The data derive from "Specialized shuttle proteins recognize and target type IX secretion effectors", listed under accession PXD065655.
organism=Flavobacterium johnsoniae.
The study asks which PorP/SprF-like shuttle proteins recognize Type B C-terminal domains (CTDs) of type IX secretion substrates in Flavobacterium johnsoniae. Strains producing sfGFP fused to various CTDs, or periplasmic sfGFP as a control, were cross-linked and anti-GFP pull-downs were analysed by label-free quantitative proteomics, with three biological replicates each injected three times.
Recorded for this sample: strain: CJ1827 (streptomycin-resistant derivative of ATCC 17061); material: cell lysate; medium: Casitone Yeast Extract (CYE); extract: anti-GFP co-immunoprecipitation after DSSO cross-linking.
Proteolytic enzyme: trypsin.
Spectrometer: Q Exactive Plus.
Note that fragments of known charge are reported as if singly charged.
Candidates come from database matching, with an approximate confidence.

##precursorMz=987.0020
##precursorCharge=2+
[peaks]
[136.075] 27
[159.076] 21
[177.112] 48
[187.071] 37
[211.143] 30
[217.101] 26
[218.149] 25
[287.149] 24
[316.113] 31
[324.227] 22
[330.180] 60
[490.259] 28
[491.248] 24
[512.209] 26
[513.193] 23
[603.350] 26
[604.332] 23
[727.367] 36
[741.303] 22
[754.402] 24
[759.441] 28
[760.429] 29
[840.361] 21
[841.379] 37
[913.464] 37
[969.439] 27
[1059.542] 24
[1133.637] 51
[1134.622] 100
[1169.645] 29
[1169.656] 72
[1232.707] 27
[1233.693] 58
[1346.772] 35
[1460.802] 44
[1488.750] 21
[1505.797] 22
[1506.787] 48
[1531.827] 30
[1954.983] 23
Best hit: DPN[+0.9840]NADLVFNLGVLSANAK, tentative, 60% / DPNN[+0.9840]ADLVFNLGVLSANAK, doubtful, 30%
From protein: Tetratricopeptide TPR_2 repeat protein (Fjoh_2585, A5FGQ1)
Residues: 295-313
Protein's organism: Flavobacterium johnsoniae
Precursor neutral mass: 1971.989 Da
Fragment annotation (first sequence): 218.15 (y2), 490.26 (y5), 513.19 (b5), 603.35 (y6), 741.30 (b7), 759.44 (y8), 840.36 (b8), 969.44 (b9-H2O), 1133.64 (y11), 1232.71 (y12), 1460.80 (y14), 1531.83 (y15)